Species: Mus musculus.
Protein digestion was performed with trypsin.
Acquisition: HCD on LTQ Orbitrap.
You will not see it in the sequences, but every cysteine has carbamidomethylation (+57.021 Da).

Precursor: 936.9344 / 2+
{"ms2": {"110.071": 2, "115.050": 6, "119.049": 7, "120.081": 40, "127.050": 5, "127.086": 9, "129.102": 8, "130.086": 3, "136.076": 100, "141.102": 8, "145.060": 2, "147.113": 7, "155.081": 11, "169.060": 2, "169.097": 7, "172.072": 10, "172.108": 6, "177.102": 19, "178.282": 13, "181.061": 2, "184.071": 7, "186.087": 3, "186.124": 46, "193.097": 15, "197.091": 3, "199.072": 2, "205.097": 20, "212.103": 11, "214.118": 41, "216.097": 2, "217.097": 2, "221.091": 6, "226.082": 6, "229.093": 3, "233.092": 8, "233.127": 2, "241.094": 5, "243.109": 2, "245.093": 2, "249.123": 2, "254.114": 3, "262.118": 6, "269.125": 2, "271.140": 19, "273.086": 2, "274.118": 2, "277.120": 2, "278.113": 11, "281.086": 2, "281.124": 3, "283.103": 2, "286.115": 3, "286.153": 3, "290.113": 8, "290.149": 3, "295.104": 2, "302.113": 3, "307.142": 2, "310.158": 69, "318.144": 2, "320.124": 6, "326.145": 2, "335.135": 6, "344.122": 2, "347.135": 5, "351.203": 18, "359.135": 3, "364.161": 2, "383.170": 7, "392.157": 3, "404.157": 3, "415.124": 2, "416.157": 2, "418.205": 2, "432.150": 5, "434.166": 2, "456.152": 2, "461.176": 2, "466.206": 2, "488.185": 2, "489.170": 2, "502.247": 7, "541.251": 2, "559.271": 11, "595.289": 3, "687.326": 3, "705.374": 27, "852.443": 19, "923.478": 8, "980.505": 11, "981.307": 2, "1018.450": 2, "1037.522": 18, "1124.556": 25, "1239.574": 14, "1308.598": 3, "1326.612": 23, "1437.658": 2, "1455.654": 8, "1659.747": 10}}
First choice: NVGFESDSGGAFK[Biotin]GFK 90%
Molecular formula: C84H121N21O26S
Error: +1.6 ppm
Cleavages seen: 13 of 15
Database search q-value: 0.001
From protein: Nuclear pore complex protein Nup50 (Nup50, Q9JIH2)
Taxon: Mus musculus
Order not fixed by the main ion series: N1-V2, G14-F15
Identified fragments: 120.081 (immonium F) | 129.102 (y1-H2O) | 130.086 (y1-NH3) | 147.113 (y1) | 186.087 (internal-GGA) | 186.124 (a2) | 197.091 (b2-NH3) | 214.118 (b2) | 254.114 (b3-NH3) | 271.140 (b3) | 351.203 (y3) | 418.205 (b4) | 559.271 (internal-FK[Biotin]G) | 705.374 (y4) | 852.443 (y5) | 923.478 (y6) | 980.505 (y7) | 1037.522 (y8) | 1124.556 (y9) | 1239.574 (y10) | 1308.598 (y11-H2O) | 1326.612 (y11) | 1455.654 (y12) | 1659.747 (y14)